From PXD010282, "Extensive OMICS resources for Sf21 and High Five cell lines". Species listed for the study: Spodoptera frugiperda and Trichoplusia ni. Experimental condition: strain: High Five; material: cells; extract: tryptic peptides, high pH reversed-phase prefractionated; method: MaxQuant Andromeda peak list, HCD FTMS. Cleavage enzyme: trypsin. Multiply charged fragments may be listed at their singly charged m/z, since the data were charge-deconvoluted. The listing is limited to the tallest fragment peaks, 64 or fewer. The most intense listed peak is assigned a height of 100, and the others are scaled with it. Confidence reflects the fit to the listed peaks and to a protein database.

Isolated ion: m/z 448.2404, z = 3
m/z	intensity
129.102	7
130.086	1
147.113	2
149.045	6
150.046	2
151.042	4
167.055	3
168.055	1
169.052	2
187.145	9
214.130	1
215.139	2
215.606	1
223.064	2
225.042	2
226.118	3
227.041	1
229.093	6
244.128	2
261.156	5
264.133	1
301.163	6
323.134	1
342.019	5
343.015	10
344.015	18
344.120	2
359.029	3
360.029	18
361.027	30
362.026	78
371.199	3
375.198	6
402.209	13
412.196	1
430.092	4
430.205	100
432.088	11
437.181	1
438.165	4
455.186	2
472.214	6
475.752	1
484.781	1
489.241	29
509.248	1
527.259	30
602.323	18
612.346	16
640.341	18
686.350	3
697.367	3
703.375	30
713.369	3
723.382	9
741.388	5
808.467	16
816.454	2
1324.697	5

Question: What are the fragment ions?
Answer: 147.113 -> y1+ | 261.156 -> y2+ | 375.198 -> y3+ | 489.241 -> y4+ | 602.323 -> y5+ | 703.375 -> y6+ | 816.454 -> y7+ | 214.130 -> b2+ | 301.163 -> b3+ | 430.205 -> b4+ | 215.606 -> b4++ | 527.259 -> b5+ | 264.133 -> b5++ | 640.341 -> b6+ | 741.388 -> b7+ | 371.199 -> b7++ | 129.102 -> y1-H2O+ | 130.086 -> y1-NH3+ | 244.128 -> y2-NH3+ | 472.214 -> y4-NH3+ | 686.350 -> y6-NH3+ | 412.196 -> b4-H2O+ | 509.248 -> b5-H2O+ | 723.382 -> b7-H2O+ | 475.752 -> b9-H2O++ | 402.209 -> a4+ | 612.346 -> a6+ | 187.145 -> int. LT-CO | 215.139 -> int. LT | 229.093 -> int. NN

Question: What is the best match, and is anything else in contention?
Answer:
- RGSEPLTINNNK (confidence 0.99)